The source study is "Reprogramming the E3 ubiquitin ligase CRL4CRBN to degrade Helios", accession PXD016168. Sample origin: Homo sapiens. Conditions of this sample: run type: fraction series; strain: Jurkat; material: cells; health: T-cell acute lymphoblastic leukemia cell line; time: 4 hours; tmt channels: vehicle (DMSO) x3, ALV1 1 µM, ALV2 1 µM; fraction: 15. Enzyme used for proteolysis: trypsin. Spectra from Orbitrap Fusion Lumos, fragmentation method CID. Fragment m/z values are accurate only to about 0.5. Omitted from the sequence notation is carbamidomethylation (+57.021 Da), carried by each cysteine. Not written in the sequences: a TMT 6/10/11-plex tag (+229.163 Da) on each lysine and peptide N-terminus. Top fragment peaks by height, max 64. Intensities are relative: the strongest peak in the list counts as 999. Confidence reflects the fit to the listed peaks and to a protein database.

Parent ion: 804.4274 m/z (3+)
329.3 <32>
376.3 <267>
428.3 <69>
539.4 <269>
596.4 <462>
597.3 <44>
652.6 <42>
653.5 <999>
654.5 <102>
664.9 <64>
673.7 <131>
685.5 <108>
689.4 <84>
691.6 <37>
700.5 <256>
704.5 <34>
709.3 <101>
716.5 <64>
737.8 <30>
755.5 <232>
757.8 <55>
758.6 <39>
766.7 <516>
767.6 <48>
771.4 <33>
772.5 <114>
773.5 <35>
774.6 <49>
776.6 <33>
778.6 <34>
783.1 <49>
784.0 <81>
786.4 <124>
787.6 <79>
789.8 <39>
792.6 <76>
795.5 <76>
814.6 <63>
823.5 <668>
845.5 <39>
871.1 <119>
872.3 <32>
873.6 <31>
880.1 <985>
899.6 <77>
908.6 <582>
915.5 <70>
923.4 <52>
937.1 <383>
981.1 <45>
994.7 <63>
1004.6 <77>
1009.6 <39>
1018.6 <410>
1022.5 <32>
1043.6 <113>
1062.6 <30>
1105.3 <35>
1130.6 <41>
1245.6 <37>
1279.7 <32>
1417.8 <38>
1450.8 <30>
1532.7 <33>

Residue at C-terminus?
Residue: lysine (K).

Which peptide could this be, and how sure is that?
VVNMNQQSDTADLLGGYK [0.99]

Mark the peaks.
y4 at 653.5; b14++ at 880.1; b13++ at 823.5; b15++ at 908.6; b12++ or y5 at 766.7; y3 at 596.4; b17++ at 1018.6; b16++ at 937.1; y2 at 539.4; y1 at 376.3; b11-H2O++ at 700.5; b14-H2O++ at 871.1; b7 at 1043.6; y4 isotope at 654.5; b11++ at 709.3; b15-H2O++ at 899.6; b6 at 915.5; b2 at 428.3; b10-H2O++ at 664.9; y7 at 994.7; b13-H2O++ at 814.6; y3 isotope at 597.3; b8 at 1130.6; b17-H2O++ at 1009.6; b11 at 1417.8; b9 at 1245.6; b12 at 1532.7; b1 at 329.3

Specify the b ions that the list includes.
b1, b2, b6, b7, b8, b9, b11, b12, b13, b14, b15, b16 and b17.

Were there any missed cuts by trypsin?
No site was missed.